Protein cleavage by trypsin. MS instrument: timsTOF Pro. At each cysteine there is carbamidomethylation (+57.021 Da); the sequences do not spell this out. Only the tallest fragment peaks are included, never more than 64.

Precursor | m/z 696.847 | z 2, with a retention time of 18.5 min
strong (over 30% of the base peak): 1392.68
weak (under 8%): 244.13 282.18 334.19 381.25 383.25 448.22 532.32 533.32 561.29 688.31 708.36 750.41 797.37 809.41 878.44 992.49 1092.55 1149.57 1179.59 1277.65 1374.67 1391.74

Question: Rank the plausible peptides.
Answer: DKGPWTFIDASR (0.99)

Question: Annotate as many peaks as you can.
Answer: 1392.68 [precursor]; 1149.57 [y10]; 809.41 [y7]; 1092.55 [y9]; 708.36 [y6]; 1277.65 [y11]; 244.13 [b2]; 561.29 [y5]; 448.22 [y4]

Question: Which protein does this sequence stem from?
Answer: DUF302 domain-containing protein (Amuc_1196, B2URD6), residues 146 to 157.